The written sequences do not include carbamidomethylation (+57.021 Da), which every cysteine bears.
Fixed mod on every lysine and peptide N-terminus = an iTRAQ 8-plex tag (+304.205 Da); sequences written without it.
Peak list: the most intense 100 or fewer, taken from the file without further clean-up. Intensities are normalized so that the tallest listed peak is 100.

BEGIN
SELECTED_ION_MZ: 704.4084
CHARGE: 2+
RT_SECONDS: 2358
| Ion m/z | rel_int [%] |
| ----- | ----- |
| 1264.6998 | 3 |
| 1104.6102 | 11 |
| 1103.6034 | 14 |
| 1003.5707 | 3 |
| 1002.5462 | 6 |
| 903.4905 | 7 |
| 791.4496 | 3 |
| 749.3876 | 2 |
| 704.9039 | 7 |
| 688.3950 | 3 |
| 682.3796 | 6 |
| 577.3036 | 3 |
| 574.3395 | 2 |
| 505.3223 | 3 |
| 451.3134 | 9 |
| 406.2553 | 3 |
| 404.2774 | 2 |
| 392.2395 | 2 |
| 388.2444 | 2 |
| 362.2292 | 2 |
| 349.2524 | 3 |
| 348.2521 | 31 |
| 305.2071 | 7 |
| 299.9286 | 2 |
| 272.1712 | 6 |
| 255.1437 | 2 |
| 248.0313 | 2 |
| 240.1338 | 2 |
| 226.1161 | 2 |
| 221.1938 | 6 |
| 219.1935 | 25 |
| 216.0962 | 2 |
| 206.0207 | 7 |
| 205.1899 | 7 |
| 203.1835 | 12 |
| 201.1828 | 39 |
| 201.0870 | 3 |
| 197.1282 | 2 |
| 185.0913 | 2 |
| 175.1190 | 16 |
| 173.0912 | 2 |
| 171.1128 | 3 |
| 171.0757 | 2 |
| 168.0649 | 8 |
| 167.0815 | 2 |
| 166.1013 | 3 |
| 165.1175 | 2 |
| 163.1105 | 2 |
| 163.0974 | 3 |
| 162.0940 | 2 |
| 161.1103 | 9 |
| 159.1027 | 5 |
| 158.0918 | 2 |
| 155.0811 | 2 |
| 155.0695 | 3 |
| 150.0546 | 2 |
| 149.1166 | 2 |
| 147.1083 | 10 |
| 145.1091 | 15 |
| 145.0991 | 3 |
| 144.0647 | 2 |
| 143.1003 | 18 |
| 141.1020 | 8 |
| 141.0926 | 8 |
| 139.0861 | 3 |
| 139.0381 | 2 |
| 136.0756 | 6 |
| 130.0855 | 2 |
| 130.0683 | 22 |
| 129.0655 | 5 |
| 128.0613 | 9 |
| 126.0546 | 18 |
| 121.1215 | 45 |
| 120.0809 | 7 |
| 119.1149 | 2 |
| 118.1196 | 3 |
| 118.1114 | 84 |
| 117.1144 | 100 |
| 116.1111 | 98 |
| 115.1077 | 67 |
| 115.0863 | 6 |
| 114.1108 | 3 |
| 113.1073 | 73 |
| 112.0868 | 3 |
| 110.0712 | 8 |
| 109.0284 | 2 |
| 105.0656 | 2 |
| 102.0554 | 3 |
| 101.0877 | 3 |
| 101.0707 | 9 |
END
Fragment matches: 101.0707 Q immonium | 102.0554 E immonium | 112.0868 R-NH3 immonium | 113.1073 reporter ion | 114.1108 reporter ion | 115.1077 reporter ion | 116.1111 reporter ion | 117.1144 reporter ion | 118.1114 reporter ion | 118.1196 reporter ion | 119.1149 reporter ion | 121.1215 reporter ion | 158.0918 y1-NH3 | 175.1190 y1 | 406.2553 b1 | 505.3223 b2 | 574.3395 b3-H2O | 688.3950 y6 | 791.4496 b5 | 903.4905 y8 | 1002.5462 y9 | 1103.6034 b8-NH3 | 1104.6102 b8-NH3 isotope
Suggested sequence: TVSQAVETIR [0.90]
Calculated monoisotopic mass: 1406.8036 Da
Mass error: -1.0 ppm
Matched intensity: 57%
Bond coverage: 5 of 9
Neutral mass: 1406.802 Da

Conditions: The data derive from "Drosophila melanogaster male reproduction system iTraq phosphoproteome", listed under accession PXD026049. Source organism: Drosophila melanogaster. The sample: material: male reproductive system (testis, accessory gland, ejaculatory duct, ejaculatory bulb); extract: TiO2 phosphopeptide enrichment; mixed conditions: Wolbachia wMel-infected and uninfected males, 3 replicates each. The peptides come from proteins digested with trypsin. Instrument = Q Exactive HF; fragmentation = HCD.